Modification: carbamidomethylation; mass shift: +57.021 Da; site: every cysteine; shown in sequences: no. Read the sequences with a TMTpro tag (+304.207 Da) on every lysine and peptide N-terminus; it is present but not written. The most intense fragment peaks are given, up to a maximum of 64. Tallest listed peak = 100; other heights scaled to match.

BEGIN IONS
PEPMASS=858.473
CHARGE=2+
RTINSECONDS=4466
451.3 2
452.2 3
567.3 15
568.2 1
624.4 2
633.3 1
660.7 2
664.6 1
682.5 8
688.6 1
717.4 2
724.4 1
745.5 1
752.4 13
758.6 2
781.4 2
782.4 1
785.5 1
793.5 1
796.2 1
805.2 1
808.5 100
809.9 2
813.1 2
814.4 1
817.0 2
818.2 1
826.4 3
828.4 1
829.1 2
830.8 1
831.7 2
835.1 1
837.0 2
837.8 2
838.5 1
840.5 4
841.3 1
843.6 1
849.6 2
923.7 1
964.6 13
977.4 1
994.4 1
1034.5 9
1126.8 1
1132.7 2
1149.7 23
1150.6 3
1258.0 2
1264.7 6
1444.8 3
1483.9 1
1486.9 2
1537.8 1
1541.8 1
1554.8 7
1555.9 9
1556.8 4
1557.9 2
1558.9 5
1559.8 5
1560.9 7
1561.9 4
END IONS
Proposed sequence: FDGQPGQPSLLPR (near certain, 99%)
Modifications: only the fixed ones | Share of listed intensity explained: 32% | Cleavages seen: 5 of 12 | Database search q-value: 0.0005 | Source protein: Pre-mRNA cleavage complex 2 protein Pcf11 (PCF11, O94913) | Residues: 1039-1051 | Neutral mass: 1714.931 Da
Fragment matches: b(1) 452.2 | b(2) 567.3 | b(2) isotope 568.2 | y(6) 682.5 | b(4) 752.4 | y(9) 964.6 | b(7) 1034.5 | y(11)-NH3 1132.7 | y(11) 1149.7 | y(11) isotope 1150.6 | y(12) 1264.7 | b(11) 1444.8

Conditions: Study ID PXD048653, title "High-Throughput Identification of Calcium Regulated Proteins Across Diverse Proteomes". Biological source: Homo sapiens. Sample details: strain: HEK293T; material: cell lysate, soluble fraction after heating; treatment: thermal gradient 42-62 °C (PISA); fraction: 3. Proteolysis was carried out with trypsin. The spectra come from Orbitrap Eclipse, and fragmentation was by CID. Fragment m/z values are accurate only to about 0.5.